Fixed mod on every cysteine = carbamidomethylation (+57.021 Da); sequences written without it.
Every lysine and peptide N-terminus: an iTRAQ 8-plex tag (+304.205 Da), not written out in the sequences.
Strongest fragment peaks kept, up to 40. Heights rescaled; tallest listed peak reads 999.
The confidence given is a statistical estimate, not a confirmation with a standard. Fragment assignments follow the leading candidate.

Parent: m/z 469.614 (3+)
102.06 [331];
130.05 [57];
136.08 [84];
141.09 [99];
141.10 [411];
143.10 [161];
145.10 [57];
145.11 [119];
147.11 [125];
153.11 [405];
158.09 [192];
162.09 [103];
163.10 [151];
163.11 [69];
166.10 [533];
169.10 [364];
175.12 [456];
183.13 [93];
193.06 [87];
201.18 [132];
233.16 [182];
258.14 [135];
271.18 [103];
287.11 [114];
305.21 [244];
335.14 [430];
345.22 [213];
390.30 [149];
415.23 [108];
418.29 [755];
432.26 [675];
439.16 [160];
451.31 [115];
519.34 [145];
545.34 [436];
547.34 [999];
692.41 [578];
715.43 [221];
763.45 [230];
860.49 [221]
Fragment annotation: y(1) at 175.12, y(3) at 345.22, y(4) at 432.26, y(5) at 545.34, y(6) at 692.41, y(7) at 763.45, y(8) at 860.49, b(1) at 418.29, b(2) at 547.34, b(4) at 715.43, y(1)-NH3 at 158.09, y(2)-NH3 at 271.18, y(4)-NH3 at 415.23, a(1) at 390.30, a(2) at 519.34, internal-PA-CO at 141.10, internal-PA at 169.10, internal-LSG at 258.14, imm. E at 102.06, cleaved tag at 305.21
Match: LEPAFLSGLR - 99%
Mods: only the fixed ones
Molecular formula: C58[13C]7H107N16[15N]O17
Theoretical neutral mass: 1405.8236 Da
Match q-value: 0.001
Precursor neutral mass: 1405.820 Da

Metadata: Protein cleavage by trypsin. The spectra were recorded on Q Exactive.